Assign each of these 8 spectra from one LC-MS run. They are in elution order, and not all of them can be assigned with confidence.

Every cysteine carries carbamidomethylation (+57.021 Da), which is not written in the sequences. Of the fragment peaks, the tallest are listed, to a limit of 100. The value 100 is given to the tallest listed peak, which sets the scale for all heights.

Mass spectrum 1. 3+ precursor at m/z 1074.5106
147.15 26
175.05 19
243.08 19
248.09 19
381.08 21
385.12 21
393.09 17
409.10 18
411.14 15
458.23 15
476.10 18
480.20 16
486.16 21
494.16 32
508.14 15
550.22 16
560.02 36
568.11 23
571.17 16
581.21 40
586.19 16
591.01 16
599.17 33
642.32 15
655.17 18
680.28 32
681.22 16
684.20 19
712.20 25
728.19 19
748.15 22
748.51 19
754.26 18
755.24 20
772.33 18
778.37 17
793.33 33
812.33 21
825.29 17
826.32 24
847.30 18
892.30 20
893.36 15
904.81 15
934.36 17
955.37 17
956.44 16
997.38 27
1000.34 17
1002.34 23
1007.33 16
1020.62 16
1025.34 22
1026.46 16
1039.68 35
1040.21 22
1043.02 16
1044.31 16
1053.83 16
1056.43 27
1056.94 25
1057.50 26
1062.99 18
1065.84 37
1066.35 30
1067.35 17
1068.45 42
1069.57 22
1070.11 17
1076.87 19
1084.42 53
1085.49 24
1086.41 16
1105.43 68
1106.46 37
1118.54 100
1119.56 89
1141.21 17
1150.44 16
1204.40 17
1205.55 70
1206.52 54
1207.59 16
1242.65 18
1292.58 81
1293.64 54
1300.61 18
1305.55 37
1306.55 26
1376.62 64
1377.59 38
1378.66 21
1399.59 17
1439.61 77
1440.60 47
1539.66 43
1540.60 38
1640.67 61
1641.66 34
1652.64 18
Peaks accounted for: 175.05: y(1) | 243.08: b(2) | 393.09: b(4)-H2O | 411.14: b(4) | 480.20: b(5)-H2O | 494.16: y(3) | 560.02: y(9)^2 | 680.28: y(5) | 681.22: y(5) iso1 | 684.20: b(7) | 793.33: y(6) | 812.33: b(9) | 826.32: b(19)-H2O^2 | 892.30: y(7) or b(20)^2 | 997.38: b(11) | 1056.43: a(12) | 1068.45: p-H2O^3 | 1084.42: b(12) | 1085.49: b(12) iso1 | 1118.54: y(9) | 1119.56: y(9) iso1 | 1205.55: y(10) | 1206.52: y(10) iso1 | 1292.58: y(11) | 1293.64: y(11) iso1 | 1439.61: y(12) | 1440.60: y(12) iso1
Match: ELPASEGGAGQSPADSGASLFSSPEVLSVW(kyn)ER, probability 0.85
Error: -1.9 ppm
Bonds covered: 14 of 31
Source protein: Rab11 family-interacting protein 5 (Rab11fip5, Q6ZQ33)
Protein's organism: Mus musculus

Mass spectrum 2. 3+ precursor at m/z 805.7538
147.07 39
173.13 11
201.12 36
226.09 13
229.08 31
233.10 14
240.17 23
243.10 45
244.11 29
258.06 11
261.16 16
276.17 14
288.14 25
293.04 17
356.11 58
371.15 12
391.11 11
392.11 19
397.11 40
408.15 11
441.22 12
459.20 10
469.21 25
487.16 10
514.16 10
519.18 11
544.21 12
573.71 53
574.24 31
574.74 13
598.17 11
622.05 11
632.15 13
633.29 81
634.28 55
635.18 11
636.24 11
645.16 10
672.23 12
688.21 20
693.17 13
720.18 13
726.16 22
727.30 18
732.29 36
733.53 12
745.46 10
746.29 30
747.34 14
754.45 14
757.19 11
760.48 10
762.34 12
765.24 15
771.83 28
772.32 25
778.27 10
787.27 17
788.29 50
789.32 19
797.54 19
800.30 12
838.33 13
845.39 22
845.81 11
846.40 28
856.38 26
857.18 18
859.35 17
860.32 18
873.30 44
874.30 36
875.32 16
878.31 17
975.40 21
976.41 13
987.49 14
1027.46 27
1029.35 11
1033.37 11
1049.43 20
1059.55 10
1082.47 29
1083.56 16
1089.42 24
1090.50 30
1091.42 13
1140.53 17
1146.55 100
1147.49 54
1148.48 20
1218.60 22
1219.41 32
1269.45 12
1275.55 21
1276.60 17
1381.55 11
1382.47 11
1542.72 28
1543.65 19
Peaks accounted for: 147.07: y(1) | 226.09: y(2)-H2O or b(2)-NH3 | 243.10: b(2) | 244.11: y(2) | 356.11: b(3) | 391.11: y(3) | 441.22: a(4) | 469.21: b(4) | 487.16: y(4)-NH3 | 573.71: y(9)^2 | 598.17: b(5) | 632.15: y(5) | 746.29: y(6) | 747.34: y(6) iso1 | 771.83: y(13)^2 | 845.39: y(14)^2 or a(7) | 856.38: b(7)-NH3 | 857.18: b(7)-NH3 iso1 | 859.35: y(7) | 873.30: b(7) | 1027.46: b(9) | 1049.43: y(8) | 1140.53: b(10) | 1146.55: y(9) | 1147.49: y(9) iso1 | 1275.55: y(10) | 1276.60: y(10) iso1 | 1542.72: y(13) | 1543.65: y(13) iso1
Match: NQLLEQFPGIEPW(kyn)LNQIM(ox)PK, probability 0.90
Error: +3.8 ppm
Bonds covered: 15 of 19
Source protein: Malignant T-cell-amplified sequence 1 (Mcts1, Q9DB27)
Protein's organism: Mus musculus

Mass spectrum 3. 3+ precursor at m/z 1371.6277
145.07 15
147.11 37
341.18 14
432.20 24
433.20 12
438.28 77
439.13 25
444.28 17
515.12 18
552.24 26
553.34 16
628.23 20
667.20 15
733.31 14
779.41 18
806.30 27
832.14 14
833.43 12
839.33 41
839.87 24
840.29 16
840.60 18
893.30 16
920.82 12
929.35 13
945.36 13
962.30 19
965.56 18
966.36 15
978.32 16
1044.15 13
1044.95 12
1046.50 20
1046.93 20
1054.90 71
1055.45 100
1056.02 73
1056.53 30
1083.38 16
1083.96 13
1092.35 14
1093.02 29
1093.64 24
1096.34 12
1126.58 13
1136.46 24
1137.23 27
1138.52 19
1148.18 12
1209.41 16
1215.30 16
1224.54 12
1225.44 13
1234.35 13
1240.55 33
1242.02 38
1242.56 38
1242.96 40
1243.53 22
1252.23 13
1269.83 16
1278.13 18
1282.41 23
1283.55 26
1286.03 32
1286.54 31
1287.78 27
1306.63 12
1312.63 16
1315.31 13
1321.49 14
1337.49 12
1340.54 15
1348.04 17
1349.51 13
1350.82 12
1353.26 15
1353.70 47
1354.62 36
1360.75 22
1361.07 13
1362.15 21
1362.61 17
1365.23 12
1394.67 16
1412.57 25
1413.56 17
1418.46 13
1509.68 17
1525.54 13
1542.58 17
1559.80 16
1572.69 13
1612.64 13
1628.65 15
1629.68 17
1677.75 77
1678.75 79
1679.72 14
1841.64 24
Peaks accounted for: 147.11: y(1) | 341.18: y(3) | 438.28: y(4) | 439.13: y(4) iso1 | 515.12: b(5)-NH3 | 552.24: y(5) | 628.23: b(6)-NH3 | 779.41: y(7) | 839.33: y(15)^2 | 965.56: y(8) | 978.32: b(9) | 1055.45: y(19)^2 | 1136.46: b(11) | 1224.54: y(10) | 1242.02: y(22)^2 | 1286.03: y(23)^2 | 1353.70: y(11) | 1354.62: y(11) iso1 | 1365.23: p-H2O^3 | 1394.67: b(13)-H2O | 1412.57: b(13) | 1413.56: b(13) iso1 | 1509.68: y(13) | 1628.65: b(15) | 1629.68: b(15) iso1 | 1677.75: y(15) | 1678.75: y(15) iso1
Match: QCGGELGEFTGYIESPNYPGNYPAGVECVWNINPPPK selected as M+2, probability 0.45 or Q(deam)CGGELGEFTGYIESPNYPGNYPAGVECVWNINPPPK selected as M+1, probability 0.25 or QCGGELGEFTGYIESPNYPGN(deam)YPAGVECVWNINPPPK selected as M+1, probability 0.15 or QCGGELGEFTGYIESPN(deam)YPGNYPAGVECVWNINPPPK selected as M+1, probability 0.05
The 1 Da shift has two readings: isotope or deamidation.
Source protein: Signal peptide, CUB and EGF-like domain-containing protein 3 (Scube3, Q66PY1)
Protein's organism: Mus musculus

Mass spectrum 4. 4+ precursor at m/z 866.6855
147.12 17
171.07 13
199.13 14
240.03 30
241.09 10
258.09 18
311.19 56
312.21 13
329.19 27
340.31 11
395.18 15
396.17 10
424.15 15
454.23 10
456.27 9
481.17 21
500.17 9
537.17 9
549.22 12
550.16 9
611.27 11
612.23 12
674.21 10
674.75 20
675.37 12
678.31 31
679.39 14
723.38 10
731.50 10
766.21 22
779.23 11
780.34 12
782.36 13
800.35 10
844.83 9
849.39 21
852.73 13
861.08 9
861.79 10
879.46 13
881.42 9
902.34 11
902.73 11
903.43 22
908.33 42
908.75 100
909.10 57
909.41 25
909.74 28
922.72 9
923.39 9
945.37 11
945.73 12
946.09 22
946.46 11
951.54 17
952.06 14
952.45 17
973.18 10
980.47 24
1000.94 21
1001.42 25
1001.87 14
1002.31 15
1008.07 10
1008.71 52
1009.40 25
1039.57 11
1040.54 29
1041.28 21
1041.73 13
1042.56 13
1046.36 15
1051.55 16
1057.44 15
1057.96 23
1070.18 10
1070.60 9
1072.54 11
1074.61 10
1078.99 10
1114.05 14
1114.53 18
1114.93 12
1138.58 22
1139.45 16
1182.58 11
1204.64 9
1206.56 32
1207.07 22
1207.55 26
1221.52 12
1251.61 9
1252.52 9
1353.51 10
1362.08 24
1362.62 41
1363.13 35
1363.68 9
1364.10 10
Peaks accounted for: 258.09: b(2) | 311.19: b(3)-H2O | 329.19: b(3) | 395.18: y(3) | 612.23: b(6) | 678.31: y(6) | 679.39: y(6) iso1 | 723.38: b(7)-H2O | 779.23: y(7) | 908.33: y(8) | 1000.94: y(18)^2 | 1009.40: y(9) | 1057.44: y(19)^2 | 1114.05: y(20)^2 or b(21)^2 | 1206.56: y(22)^2 | 1362.62: y(25)^2
Match: EQALGLEPTLGQLLGVAHHFDLDTETPAN(deam)GYR, probability 0.90
Error: +2.1 ppm
Bonds covered: 12 of 31
Source protein: Hormone-sensitive lipase (Lipe, P54310)
Protein's organism: Mus musculus

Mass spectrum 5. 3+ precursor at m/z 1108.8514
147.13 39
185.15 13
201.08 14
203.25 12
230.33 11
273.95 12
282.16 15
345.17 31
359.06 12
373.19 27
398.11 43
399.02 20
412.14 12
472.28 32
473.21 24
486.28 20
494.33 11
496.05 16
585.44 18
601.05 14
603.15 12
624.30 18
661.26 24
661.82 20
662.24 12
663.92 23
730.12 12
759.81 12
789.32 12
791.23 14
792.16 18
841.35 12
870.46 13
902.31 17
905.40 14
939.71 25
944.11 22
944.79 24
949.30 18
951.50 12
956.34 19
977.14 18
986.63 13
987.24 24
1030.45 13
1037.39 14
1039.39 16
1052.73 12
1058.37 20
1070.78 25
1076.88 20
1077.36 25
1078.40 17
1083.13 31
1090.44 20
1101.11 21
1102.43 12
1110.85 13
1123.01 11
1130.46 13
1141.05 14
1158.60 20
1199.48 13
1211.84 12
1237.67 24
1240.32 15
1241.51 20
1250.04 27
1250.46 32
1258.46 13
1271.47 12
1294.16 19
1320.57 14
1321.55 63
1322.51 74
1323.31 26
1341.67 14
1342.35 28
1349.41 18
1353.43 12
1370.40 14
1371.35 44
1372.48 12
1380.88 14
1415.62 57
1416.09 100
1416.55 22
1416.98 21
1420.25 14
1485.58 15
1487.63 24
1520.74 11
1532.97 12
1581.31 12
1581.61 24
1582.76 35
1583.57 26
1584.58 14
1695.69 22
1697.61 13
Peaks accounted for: 147.13: y(1) | 273.95: b(2) | 345.17: y(3) or a(3) | 373.19: b(3) | 472.28: b(4) | 585.44: b(5) | 624.30: b(6)-H2O | 789.32: y(7) | 902.31: b(8) | 949.30: y(8) | 977.14: y(16)^2 | 1077.36: y(9) | 1078.40: y(9) iso1 | 1211.84: y(20)^2 | 1321.55: y(11) | 1341.67: y(22)^2 | 1370.40: y(23)^2 | 1371.35: b(12) | 1372.48: b(12) iso1 | 1581.61: y(13) | 1695.69: y(14)
Match: LCVVLGPYGPEWQENPYPFQCTIDDPTK selected as M+1, probability 0.85
Bonds covered: 14 of 27
Source protein: Sorting nexin (Snx18, Q8C788)
Protein's organism: Mus musculus

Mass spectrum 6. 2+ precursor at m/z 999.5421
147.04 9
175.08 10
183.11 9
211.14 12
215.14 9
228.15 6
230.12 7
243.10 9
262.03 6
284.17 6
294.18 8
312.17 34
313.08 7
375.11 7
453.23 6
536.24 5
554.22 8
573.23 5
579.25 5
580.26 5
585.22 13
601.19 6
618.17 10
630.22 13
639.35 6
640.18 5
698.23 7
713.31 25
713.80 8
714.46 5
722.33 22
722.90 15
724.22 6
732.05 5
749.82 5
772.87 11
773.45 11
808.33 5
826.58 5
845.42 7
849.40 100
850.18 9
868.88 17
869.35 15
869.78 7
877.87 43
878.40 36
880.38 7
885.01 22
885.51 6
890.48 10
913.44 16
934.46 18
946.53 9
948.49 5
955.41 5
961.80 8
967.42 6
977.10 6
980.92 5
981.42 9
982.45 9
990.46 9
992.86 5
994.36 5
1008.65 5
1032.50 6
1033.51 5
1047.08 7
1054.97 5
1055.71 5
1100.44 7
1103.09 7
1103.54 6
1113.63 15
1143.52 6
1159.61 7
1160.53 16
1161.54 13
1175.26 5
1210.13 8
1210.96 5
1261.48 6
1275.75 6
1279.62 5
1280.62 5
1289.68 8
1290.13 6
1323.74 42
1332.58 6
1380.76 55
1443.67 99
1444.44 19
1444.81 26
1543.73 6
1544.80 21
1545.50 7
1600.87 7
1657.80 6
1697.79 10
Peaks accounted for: 175.08: y(1) | 215.14: a(2) | 243.10: b(2) | 312.17: a(3) | 453.23: b(4) | 536.24: b(5)-H2O | 554.22: b(5) | 630.22: y(5) | 713.31: y(13)-H2O^2 | 722.33: b(7) | 772.87: y(14)^2 | 868.88: y(16)-H2O^2 | 877.87: y(16)^2 | 890.48: y(7) | 934.46: y(17)^2 | 948.49: b(9)-NH3 | 1032.50: y(9) | 1033.51: y(9) iso1 | 1143.52: y(10)-NH3 | 1160.53: y(10) | 1161.54: y(10) iso1 | 1275.75: y(11) | 1443.67: y(13) | 1544.80: y(14) | 1657.80: y(15)
Match: EIPLTPADQAAFLNEVLR selected as M+1, probability 0.99
Bonds covered: 11 of 17
Source protein: KICSTOR complex protein SZT2 (Szt2, A2A9C3)
Protein's organism: Mus musculus

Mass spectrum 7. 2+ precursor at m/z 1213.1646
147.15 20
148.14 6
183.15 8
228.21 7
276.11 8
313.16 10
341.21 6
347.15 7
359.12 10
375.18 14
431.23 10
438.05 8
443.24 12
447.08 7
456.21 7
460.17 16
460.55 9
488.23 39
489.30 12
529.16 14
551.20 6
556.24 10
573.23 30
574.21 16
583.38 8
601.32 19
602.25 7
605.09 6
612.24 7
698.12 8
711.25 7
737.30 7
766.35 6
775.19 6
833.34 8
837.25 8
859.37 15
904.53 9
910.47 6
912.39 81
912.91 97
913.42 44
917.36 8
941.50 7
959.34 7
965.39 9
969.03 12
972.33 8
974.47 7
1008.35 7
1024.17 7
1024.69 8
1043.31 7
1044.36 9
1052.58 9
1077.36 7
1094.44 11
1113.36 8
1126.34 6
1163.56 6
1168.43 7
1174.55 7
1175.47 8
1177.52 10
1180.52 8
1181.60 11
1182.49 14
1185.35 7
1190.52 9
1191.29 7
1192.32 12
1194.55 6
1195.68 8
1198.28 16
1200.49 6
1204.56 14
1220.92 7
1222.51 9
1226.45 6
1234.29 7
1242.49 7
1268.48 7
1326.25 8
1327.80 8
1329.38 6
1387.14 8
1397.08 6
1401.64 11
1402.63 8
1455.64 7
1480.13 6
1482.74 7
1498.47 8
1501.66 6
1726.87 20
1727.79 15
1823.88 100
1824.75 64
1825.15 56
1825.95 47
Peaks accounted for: 313.16: a(4) | 359.12: y(3) | 460.17: a(5) | 488.23: b(5) | 489.30: b(5) iso1 | 529.16: y(5) | 573.23: a(6) | 583.38: b(6)-H2O | 601.32: b(6) | 602.25: b(6) iso1 | 859.37: y(8) | 912.91: y(17)^2 | 969.03: y(18)^2 | 974.47: y(9) | 1174.55: y(11) | 1204.56: p-NH3^2 | 1401.64: y(13) | 1402.63: y(13) iso1 | 1482.74: y(14)-H2O | 1726.87: y(16) | 1727.79: y(16) iso1 | 1823.88: y(17) | 1824.75: y(17) iso1
Match: LGGLFLPPEVNLSLDNSEGILAR selected as M+1, probability 0.98
Bonds covered: 9 of 22
Source protein: Glycerol-3-phosphate acyltransferase 2, mitochondrial (Gpat2, Q14DK4)
Protein's organism: Mus musculus

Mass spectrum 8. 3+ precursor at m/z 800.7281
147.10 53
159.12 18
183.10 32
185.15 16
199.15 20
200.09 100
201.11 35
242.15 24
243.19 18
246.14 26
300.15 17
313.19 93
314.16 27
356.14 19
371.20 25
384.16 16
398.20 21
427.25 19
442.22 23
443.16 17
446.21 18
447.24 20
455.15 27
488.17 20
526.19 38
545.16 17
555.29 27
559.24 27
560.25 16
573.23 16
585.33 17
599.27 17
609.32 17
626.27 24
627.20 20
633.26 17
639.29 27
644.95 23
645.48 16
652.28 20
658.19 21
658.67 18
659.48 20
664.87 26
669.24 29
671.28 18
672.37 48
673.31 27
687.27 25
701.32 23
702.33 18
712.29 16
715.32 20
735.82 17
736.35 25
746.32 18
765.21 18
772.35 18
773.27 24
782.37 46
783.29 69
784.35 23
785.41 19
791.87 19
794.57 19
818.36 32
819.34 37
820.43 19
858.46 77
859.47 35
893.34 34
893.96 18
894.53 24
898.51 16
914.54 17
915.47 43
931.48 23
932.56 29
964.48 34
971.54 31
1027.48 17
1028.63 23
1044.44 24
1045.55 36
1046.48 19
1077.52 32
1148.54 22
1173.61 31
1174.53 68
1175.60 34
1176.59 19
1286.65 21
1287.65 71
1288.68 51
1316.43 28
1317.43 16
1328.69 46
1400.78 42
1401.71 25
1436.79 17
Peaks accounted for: 147.10: y(1) | 159.12: imm W | 242.15: y(2)-H2O | 488.17: y(4) | 559.24: y(5) | 585.33: b(10)-H2O^2 | 658.67: b(11)^2 | 672.37: y(6) | 673.31: y(6) iso1 | 687.27: y(11)^2 | 715.32: b(12)^2 | 858.46: y(7) | 859.47: y(7) iso1 | 893.34: y(14)^2 | 971.54: y(8) | 1027.48: b(9) | 1316.43: b(11) | 1317.43: b(11) iso1
Match: LDSN(deam)ALHCDCEILWLADLLK, probability 0.65 or LDSNALHCDCEILWLADLLK selected as M+1, probability 0.05
The 1 Da shift has two readings: isotope or deamidation.

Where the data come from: Organism of origin: Mus musculus. HA immunoprecipitation, on-bead/in-solution tryptic digestion, StageTip cleanup; 50 cm EASY-Spray C18, 190 min gradient on Ultimate 3000 coupled to Orbitrap Fusion Lumos, HCD with ion trap MS2. Protein cleavage by trypsin. Mass spectrometer: Orbitrap Fusion Lumos. Fragmentation method: HCD. Expect fragment mass errors of up to 0.5 m/z.